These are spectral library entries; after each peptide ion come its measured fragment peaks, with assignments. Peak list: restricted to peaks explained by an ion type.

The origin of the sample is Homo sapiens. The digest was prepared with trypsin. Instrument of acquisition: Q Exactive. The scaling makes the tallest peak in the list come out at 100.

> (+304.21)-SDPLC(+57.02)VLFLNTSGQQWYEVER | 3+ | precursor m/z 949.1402
101.071 = 15% <immonium Q>
133.043 = 29% <immonium C(cam)>
136.076 = 32% <immonium Y>
159.092 = 18% <immonium W>
175.119 = 56% <y1>
304.162 = 20% <y2>
392.240 = 14% <b1>
403.231 = 23% <y3>
507.269 = 100% <b2>
532.272 = 20% <y4>
604.318 = 12% <b3>
695.337 = 29% <y5>
717.405 = 31% <b4>
877.437 = 35% <b5>
881.414 = 24% <y6>
976.505 = 50% <b6>
1009.472 = 14% <y7>
1089.591 = 35% <b7>
1194.554 = 17% <y9>
1281.579 = 15% <y10>
How sure: 0.99

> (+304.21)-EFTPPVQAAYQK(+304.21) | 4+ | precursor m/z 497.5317
101.071 = 19% <immonium Q>
136.076 = 100% <immonium Y>
169.133 = 16% <int PV-CO>
197.128 = 9% <int PV>
200.103 = 5% <int QA>
292.129 = 4% <int YQ>
294.181 = 13% <int PPV>
325.187 = 14% <int PVQ>
396.224 = 5% <int PVQA>
406.256 = 5% <a1>
422.240 = 27% <int PPVQ>
434.251 = 77% <b1>
451.315 = 69% <y1>
493.277 = 19% <p-NH3++++>
553.326 = 15% <a2>
561.360 = 6% <y2-H2O>
562.347 = 26% <y2-NH3>
564.315 = 21% <int PPVQAA>
579.376 = 8% <y2>
581.319 = 40% <b2>
653.375 = 9% <y9++>
664.357 = 28% <b3-H2O>
682.368 = 27% <b3>
742.437 = 10% <y3>
777.439 = 5% <y11++>
884.513 = 4% <y5>
975.543 = 4% <b6>
How sure: 0.99